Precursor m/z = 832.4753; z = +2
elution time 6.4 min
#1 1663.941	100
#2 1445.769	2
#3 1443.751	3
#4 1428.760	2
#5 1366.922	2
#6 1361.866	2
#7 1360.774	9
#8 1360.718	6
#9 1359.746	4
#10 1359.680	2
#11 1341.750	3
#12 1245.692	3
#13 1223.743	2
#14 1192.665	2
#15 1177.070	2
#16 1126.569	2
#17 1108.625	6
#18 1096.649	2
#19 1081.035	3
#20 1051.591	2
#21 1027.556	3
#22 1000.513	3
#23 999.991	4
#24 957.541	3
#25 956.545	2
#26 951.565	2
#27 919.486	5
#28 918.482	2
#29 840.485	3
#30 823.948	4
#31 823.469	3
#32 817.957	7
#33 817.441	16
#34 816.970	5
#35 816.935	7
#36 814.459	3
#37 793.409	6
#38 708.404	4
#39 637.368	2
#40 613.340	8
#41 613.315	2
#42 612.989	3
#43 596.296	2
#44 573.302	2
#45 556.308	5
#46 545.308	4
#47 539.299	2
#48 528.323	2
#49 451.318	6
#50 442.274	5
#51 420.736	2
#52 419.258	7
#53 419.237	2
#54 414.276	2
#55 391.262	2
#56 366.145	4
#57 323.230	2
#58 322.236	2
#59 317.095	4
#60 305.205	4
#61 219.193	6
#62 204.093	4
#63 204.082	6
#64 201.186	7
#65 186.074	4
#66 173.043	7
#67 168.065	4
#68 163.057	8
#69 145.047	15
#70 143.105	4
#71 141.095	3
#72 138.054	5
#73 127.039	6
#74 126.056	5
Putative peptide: [iTRAQ8plex]-NHGPFVAGEK[iTRAQ8plex] (probable, 90%)
Mods: an iTRAQ 8-plex tag on the N-terminus and an iTRAQ 8-plex tag on K10 | Molecular formula: C61[13C]14H118N20[15N]2O20 | Calculated monoisotopic mass: 1662.9303 Da | Mass error: +3.4 ppm | Explained intensity: 38% | Bond coverage: 5 of 9 | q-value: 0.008 | Precursor neutral mass: 1662.936 Da | Order taken from the database: P4-A7, G8-E9
What each peak is: precursor = 1663.94, b3 = 613.34, b1 = 419.26, y1 = 451.32, y8 = 1108.63, b2 = 556.31, precursor-NH3 2+ = 823.95, y9 = 1245.69, precursor-H2O 2+ = 823.47, b7 = 1027.56, y7 = 1051.59, a1 = 391.26, a2 = 528.32, b2-NH3 = 539.30

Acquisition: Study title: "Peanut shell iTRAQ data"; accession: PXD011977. The sample was obtained from Arachis hypogaea. Proteins were digested with trypsin. The instrument used was TripleTOF 5600.